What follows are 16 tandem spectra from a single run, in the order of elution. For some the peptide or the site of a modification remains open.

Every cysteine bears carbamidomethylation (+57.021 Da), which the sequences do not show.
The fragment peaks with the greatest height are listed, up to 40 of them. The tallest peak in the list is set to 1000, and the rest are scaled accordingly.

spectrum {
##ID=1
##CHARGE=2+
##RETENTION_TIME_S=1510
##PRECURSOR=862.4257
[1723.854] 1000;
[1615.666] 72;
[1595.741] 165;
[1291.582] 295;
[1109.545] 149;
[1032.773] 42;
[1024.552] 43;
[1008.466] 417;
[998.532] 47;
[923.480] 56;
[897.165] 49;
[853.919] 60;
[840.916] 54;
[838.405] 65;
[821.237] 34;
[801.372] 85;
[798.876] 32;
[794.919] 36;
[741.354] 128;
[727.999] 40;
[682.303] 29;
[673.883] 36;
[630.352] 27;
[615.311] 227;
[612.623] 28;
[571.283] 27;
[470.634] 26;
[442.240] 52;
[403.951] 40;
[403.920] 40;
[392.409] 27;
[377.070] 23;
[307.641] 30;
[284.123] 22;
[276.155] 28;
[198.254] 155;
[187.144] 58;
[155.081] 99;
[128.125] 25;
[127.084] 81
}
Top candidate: unknown
Neutral mass: 1722.837 Da

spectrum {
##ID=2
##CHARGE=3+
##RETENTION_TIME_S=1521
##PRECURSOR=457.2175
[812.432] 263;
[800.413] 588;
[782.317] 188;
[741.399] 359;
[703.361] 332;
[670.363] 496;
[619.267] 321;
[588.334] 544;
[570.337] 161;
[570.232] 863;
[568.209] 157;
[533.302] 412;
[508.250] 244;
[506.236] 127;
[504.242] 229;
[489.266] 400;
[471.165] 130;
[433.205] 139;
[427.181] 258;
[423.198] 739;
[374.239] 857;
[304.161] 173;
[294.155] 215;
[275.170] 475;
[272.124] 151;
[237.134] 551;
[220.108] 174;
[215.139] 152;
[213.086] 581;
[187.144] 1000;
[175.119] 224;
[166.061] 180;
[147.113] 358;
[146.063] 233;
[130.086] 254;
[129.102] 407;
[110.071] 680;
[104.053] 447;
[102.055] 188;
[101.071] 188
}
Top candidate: unknown
Neutral mass: 1368.631 Da

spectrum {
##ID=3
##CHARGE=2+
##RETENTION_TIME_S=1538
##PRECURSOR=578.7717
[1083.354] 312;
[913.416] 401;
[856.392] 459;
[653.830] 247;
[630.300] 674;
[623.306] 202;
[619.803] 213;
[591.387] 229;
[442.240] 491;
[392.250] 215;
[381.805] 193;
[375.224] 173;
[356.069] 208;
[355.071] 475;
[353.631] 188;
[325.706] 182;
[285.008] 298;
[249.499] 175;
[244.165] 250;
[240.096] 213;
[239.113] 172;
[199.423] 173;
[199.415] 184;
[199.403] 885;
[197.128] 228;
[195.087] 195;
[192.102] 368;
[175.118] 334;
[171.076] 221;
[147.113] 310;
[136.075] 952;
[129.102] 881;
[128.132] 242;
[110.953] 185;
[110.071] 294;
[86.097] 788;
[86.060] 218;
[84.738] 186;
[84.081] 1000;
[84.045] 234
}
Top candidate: no confident match
Neutral mass: 1155.529 Da

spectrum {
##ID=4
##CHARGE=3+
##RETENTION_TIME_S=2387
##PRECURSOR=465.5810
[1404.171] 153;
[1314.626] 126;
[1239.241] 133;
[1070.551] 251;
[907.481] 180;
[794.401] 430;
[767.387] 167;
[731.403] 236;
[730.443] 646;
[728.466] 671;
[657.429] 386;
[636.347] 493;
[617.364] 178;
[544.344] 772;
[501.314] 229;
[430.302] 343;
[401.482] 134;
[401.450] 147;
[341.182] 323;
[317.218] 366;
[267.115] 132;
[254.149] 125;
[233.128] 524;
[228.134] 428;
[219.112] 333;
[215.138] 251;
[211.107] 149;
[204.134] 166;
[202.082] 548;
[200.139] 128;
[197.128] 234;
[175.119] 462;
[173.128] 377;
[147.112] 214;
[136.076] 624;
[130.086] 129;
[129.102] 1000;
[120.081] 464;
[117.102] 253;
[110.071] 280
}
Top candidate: VQPYLDEFQKK (high, 95%)
Matched intensity: 30% | Backbone bonds with an ion: 5 of 10 | Neutral mass: 1393.721 Da
Fragment ions: [(120.081, "immonium F"), (129.102, "y1-H2O"), (130.086, "y1-NH3"), (136.076, "immonium Y"), (147.112, "y1"), (200.139, "a2"), (211.107, "b2-NH3"), (228.134, "b2"), (794.401, "y6"), (907.481, "y7"), (1070.551, "y8")]

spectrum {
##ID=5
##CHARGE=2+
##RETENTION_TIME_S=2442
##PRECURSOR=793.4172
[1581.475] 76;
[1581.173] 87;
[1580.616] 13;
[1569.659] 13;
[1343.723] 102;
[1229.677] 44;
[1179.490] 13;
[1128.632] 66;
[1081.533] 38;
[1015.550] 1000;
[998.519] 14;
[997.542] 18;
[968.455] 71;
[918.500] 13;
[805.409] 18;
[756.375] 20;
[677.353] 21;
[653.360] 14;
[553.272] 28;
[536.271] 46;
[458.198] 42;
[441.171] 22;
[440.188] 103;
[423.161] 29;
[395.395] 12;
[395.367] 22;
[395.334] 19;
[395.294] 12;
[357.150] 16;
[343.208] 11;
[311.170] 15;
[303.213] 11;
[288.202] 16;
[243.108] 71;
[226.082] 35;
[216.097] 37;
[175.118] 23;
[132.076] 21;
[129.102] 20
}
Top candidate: NQNTIPIQSNITSR (high, 90%)
Matched intensity: 73% | Backbone bonds with an ion: 8 of 13 | Neutral mass: 1584.820 Da
Fragment ions: [(175.118, "y1"), (226.082, "b2-NH3"), (243.108, "b2"), (357.150, "b3"), (440.188, "b4-H2O"), (441.171, "b4-NH3"), (458.198, "b4"), (553.272, "b5-H2O"), (653.360, "int(PIQSNI)"), (677.353, "y6"), (805.409, "y7"), (918.500, "y8"), (997.542, "y9-H2O"), (998.519, "y9-NH3"), (1015.550, "y9"), (1128.632, "y10"), (1229.677, "y11"), (1343.723, "y12")]
Probably co-isolated: AGSWNTPDFHEPAR [z=2] - b3 216.097, y3 343.208, y6 756.375, y8 968.455

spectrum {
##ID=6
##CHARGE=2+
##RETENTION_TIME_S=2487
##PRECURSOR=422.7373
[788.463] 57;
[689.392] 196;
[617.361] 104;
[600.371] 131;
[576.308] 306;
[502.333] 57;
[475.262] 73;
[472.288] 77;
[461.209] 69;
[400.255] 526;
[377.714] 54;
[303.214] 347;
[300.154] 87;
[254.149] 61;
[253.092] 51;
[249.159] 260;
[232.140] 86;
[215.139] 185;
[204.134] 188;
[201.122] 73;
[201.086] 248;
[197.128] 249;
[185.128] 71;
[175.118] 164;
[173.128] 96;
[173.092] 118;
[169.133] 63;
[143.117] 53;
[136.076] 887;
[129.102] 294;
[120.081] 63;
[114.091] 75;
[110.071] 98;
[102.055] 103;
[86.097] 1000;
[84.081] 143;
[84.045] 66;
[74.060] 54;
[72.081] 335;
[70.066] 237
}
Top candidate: no reliable match
Neutral mass: 843.460 Da

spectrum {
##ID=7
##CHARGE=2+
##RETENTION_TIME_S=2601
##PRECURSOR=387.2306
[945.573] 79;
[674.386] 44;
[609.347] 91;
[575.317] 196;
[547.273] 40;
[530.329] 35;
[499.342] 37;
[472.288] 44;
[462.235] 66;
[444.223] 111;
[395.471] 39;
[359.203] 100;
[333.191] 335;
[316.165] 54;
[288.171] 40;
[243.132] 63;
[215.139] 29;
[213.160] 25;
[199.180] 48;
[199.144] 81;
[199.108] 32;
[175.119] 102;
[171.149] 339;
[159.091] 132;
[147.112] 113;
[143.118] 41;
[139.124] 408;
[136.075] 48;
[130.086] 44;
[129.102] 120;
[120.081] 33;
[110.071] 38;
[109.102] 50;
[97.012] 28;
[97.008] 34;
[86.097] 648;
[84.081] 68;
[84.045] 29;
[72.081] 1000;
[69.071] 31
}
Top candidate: VIVEASR (moderate, 70%)
Neutral mass: 772.447 Da
Fragment ions: [(72.081, "immonium V"), (84.045, "immonium E-H2O"), (86.097, "immonium L/I"), (175.119, "y1"), (213.160, "b2"), (316.165, "y3-NH3"), (333.191, "y3"), (444.223, "y4-H2O"), (462.235, "y4"), (674.386, "y6")]

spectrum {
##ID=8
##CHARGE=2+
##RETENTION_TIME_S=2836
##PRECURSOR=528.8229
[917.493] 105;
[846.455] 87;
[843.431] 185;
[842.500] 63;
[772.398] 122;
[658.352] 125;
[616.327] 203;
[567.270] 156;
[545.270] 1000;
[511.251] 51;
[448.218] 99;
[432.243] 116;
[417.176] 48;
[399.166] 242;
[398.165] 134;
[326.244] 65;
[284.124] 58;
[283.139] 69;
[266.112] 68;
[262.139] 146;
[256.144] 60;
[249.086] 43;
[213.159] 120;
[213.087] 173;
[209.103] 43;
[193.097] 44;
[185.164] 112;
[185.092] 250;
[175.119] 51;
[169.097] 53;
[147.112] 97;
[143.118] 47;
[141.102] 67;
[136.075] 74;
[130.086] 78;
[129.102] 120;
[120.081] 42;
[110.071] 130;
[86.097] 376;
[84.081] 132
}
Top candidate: unidentified
Neutral mass: 1055.631 Da
Part of the spectrum fits: DPANIPWDK [z=2] - y1 147.112, b2 213.087, y2 262.139, b3 284.124, b4 398.165, y3 448.218, b5 511.251, y4 545.270, y5 658.352, y6 772.398, y7 843.431

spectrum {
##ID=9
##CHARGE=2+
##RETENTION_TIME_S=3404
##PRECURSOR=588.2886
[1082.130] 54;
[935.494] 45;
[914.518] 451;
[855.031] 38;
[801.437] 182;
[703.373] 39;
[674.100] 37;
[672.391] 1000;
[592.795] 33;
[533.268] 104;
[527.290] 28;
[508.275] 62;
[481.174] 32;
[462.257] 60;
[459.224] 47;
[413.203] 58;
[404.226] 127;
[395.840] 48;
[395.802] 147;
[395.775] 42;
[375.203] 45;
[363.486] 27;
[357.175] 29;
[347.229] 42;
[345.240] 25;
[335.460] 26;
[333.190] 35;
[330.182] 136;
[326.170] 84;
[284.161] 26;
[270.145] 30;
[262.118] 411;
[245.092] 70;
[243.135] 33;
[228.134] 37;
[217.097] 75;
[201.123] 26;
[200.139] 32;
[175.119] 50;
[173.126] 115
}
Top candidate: no reliable match
Neutral mass: 1174.563 Da
Part of the spectrum fits: FNLEPIDSIK [z=2] - b2 262.118, y3 347.229, b3 375.203, y4 462.257, y6 672.391, y7 801.437, y8 914.518

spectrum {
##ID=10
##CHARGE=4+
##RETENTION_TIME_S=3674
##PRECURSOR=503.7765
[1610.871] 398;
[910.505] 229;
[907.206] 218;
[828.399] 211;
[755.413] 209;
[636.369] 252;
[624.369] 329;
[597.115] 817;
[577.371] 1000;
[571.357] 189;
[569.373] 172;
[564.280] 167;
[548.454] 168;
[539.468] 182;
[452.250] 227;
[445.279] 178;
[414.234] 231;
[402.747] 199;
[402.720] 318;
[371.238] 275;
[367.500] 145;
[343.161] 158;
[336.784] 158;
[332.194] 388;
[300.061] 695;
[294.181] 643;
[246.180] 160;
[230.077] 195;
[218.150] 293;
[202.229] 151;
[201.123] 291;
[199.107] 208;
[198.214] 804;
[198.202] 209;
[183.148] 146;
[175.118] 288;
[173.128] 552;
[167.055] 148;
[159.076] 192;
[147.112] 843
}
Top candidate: unidentified
Neutral mass: 2011.077 Da

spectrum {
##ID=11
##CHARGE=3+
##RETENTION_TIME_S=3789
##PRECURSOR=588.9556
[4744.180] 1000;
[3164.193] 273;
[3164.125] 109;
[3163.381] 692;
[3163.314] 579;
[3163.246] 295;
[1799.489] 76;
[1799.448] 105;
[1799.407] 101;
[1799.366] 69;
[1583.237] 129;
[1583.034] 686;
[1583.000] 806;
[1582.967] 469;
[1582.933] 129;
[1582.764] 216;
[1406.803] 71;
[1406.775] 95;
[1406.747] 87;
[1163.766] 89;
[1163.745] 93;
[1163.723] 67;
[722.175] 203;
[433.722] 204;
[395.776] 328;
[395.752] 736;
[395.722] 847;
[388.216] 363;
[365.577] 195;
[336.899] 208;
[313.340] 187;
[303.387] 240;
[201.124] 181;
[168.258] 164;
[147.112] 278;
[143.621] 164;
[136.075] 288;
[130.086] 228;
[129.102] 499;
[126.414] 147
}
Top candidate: no reliable match
Neutral mass: 1763.845 Da

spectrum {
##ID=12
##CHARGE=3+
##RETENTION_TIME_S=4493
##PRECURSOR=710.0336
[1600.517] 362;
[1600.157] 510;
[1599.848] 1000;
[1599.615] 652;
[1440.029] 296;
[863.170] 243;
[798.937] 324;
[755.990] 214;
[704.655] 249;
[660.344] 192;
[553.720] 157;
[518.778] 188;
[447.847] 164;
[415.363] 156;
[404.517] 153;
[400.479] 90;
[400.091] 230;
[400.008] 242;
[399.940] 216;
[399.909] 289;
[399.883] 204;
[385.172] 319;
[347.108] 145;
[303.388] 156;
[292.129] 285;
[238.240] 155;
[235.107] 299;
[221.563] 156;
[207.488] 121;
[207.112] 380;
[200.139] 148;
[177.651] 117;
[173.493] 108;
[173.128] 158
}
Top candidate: unknown
Neutral mass: 2127.079 Da

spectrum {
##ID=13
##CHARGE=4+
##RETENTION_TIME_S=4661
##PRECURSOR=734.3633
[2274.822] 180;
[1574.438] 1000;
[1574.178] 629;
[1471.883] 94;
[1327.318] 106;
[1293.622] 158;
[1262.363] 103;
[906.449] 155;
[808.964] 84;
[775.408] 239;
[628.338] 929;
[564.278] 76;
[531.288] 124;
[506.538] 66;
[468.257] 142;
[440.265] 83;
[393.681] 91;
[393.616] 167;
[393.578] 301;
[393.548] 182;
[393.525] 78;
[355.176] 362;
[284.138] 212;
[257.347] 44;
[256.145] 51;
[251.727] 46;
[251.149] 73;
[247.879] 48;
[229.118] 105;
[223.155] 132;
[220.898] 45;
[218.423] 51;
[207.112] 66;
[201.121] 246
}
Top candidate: no reliable match
Neutral mass: 2933.424 Da

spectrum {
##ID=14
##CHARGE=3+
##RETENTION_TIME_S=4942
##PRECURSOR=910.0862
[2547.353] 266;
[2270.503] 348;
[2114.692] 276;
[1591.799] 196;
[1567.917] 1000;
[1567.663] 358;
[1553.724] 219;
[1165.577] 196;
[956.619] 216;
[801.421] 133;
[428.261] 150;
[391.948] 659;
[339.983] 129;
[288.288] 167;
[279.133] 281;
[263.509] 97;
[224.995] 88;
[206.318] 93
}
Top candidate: SDISDEITWQPEYAEYMIEGVPR (low, 60%)
Neutral mass: 2727.237 Da
Fragment ions: [(428.261, "y4"), (801.421, "y7"), (1553.724, "y13")]

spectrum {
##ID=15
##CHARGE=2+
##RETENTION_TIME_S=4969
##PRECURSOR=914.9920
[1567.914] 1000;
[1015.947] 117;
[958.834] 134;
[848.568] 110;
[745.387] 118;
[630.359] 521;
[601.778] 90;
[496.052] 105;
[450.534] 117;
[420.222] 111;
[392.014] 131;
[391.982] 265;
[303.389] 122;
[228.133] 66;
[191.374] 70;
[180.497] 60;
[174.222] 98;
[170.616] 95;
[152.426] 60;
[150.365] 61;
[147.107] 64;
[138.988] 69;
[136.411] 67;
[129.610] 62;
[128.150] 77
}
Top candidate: TSAANILNSLVDPISWK (low, 60%)
Neutral mass: 1827.969 Da
Fragment ions: [(420.222, "y3"), (630.359, "y5"), (745.387, "y6")]

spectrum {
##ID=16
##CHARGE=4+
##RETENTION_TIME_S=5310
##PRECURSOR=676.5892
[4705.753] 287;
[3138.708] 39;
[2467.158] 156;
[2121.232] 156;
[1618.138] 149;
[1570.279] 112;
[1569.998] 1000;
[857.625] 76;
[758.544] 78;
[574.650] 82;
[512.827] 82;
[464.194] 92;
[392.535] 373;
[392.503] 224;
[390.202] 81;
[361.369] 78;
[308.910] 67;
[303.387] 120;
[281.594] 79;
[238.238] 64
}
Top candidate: unidentified
Neutral mass: 2702.328 Da

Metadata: The origin of the sample is Schistosoma mansoni. Conditions of this sample: material: esophageal fragment of adult worm; time: adult, 45 days after mouse infection. Proteins were cut into peptides with trypsin. The spectra were recorded on Q Exactive HF.